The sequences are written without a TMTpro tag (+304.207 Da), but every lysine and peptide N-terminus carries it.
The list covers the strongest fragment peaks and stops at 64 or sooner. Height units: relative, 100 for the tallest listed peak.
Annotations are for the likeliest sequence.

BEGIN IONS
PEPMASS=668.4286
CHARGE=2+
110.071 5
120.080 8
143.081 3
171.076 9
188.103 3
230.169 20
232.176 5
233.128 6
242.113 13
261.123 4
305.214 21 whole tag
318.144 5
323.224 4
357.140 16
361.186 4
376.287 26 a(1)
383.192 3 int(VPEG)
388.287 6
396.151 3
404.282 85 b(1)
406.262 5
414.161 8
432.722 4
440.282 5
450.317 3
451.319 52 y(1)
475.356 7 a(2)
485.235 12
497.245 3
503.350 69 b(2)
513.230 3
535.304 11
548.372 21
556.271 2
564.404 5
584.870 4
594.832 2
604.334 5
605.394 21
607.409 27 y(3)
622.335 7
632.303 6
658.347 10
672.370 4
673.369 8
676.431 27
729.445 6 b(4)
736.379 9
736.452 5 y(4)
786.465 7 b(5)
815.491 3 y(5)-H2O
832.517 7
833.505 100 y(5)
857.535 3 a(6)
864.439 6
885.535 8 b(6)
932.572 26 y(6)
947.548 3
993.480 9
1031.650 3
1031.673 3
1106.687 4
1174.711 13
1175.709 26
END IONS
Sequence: VVPEGVK
Assignment confidence: high
Mods: only the fixed ones
Chemical formula: C49[13C]14H108N10[15N]4O16
Theoretical neutral mass: 1334.8419 Da
Bond coverage: 6 of 6
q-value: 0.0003
Protein match: Complement C5 (C5, P06684)
Residues: 933-939
Observed mass: 1334.843 Da
Residues the ladder does not order: none

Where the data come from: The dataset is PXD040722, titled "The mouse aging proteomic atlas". organism=Mus musculus. Sample details: strain: C57BL/6J; genotype: wild type; mixed in run: ages 6, 15, 24 and 30 months. The digest was prepared with trypsin. Analysis was carried out on Orbitrap Fusion Lumos.